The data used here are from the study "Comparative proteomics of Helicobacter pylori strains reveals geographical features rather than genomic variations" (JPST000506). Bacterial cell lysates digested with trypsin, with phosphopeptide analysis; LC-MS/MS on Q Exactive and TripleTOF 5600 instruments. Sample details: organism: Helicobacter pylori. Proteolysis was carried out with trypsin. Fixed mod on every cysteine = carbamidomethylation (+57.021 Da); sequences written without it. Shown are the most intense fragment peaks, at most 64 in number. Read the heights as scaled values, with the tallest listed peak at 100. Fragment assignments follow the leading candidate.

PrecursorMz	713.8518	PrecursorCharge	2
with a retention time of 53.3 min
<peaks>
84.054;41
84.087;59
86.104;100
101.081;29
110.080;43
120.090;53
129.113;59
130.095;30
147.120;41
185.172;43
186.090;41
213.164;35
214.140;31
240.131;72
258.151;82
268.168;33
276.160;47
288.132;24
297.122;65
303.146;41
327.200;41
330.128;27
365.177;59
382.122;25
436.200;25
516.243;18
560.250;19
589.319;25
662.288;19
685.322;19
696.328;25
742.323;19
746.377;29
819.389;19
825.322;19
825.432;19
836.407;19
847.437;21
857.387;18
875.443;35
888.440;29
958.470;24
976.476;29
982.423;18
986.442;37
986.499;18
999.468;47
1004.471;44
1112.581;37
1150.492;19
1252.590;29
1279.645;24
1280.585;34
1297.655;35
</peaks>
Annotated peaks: [(276.160, "y2 +EK"), (836.407, "y6"), (999.468, "y7 +Y"), (1112.581, "y8 +I"), (1297.655, "y10 +GQ"), (875.443, "b7"), (1004.471, "b8 +E"), (1280.585, "b10 +FE"), (258.151, "y2-H2O"), (819.389, "y6-NH3"), (1279.645, "y10-H2O"), (297.122, "b3-H2O"), (365.177, "b6-H2O^2+"), (986.442, "b8-H2O"), (847.437, "a7"), (976.476, "a8"), (1252.590, "a10"), (129.113, "imm. R")]
Possible sequences:
- EGQIYRQEFEK [near certain]
Modifications: none; Mass error: +0.1 ppm; Share of listed intensity explained: 38%; Cleavages seen: 8 of 10; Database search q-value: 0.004; Source protein: DNA gyrase subunit B (gyrB, P55992); Neutral mass: 1425.689 Da; Order not shown by the fragments: G2-Q3, R6-Q7